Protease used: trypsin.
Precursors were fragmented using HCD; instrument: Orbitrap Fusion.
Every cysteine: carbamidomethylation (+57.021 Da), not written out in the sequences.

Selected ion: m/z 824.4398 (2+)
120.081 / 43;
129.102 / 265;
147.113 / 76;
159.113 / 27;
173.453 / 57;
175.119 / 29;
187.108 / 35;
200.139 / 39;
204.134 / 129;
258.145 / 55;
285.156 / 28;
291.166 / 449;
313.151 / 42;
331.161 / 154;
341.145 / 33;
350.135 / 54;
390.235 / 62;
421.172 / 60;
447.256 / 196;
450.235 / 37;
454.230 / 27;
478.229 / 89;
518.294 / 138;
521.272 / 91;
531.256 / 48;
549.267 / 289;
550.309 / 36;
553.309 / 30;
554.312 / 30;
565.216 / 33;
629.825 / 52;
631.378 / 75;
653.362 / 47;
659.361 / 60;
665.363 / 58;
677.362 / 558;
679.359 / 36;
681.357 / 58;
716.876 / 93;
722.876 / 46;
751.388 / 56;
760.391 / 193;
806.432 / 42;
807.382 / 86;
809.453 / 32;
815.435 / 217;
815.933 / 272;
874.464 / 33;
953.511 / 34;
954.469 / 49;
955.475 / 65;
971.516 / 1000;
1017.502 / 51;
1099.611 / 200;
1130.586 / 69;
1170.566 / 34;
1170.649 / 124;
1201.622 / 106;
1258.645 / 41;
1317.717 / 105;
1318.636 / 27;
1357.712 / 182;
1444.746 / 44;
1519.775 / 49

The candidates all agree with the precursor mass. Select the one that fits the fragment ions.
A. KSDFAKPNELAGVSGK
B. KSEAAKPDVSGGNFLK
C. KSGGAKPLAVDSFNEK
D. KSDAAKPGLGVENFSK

A fits best. How many b and y ions does each candidate match? 31 for A, 5 for B, 5 for C and 8 for D.

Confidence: 99%
Peaks accounted for:
- 147.113: y(1)
- 204.134: y(2)
- 291.166: y(3)
- 390.235: y(4)
- 447.256: y(5)
- 518.294: y(6)
- 631.378: y(7)
- 874.464: y(9)
- 971.516: y(10)
- 1099.611: y(11)
- 550.309: y(11)^2
- 1170.649: y(12)
- 1317.717: y(13)
- 659.361: y(13)^2
- 716.876: y(14)^2
- 1519.775: y(15)
- 760.391: y(15)^2
- 331.161: b(3)
- 478.229: b(4)
- 549.267: b(5)
- 677.362: b(6)
- 1017.502: b(9)
- 1130.586: b(10)
- 1201.622: b(11)
- 1258.645: b(12)
- 629.825: b(12)^2
- 1357.712: b(13)
- 679.359: b(13)^2
- 1444.746: b(14)
- 722.876: b(14)^2
- 751.388: b(15)^2
- 129.102: y(1)-H2O
- 187.108: y(2)-NH3
- 953.511: y(10)-H2O
- 313.151: b(3)-H2O
- 531.256: b(5)-H2O
- 450.235: a(4)
- 521.272: a(5)
- 815.435: precursor-H2O^2
- 815.933: precursor-NH3^2
- 200.139: int(AK)
- 341.145: int(PNE)
- 350.135: int(SDF)
- 421.172: int(SDFA)
- 454.230: int(PNEL)
- 120.081: immonium F